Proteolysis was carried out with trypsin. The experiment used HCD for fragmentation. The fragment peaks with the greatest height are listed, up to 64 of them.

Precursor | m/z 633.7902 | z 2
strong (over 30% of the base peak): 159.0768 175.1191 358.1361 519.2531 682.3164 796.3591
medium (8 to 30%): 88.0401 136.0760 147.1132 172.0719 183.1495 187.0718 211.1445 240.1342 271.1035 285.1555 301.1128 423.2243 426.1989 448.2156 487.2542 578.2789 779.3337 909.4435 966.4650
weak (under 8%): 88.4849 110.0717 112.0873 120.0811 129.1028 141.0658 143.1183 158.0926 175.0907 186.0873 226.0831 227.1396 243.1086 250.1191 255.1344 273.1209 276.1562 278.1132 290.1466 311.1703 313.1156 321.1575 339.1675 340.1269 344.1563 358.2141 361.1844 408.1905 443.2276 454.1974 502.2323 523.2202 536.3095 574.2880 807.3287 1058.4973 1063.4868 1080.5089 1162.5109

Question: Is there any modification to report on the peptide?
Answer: Nope.

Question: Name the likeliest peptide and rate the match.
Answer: DANGINYASADR
Confidence: 99%

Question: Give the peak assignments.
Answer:
796.3591: y7
358.1361: b4
519.2531: y5
175.1191: y1
159.0768: a2
682.3164: y6
966.4650: y9
448.2156: y4
187.0718: b2
172.0719: internal NG
88.0401: a1
909.4435: y8
779.3337: y7-NH3
285.1555: internal NGI
136.0760: immonium Y
301.1128: b3
361.1844: y3
1080.5089: y10
186.0873: internal AN
290.1466: y2
250.1191: internal NY-CO
278.1132: internal NY
273.1209: a3
340.1269: b4-H2O
1063.4868: y10-NH3
243.1086: internal ANG
158.0926: y1-NH3
112.0873: immonium R-NH3
344.1563: y3-NH3
454.1974: b5-NH3

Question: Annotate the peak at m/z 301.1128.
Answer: You are looking at b3 at m/z 301.1128, which corresponds to the first 3 residues (DAN), charge 1+.

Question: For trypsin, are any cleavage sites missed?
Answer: None were missed.

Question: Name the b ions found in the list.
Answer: b2, b3 and b4.

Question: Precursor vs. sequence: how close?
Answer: The computed m/z is 633.7891; the error is therefore +1.7 ppm.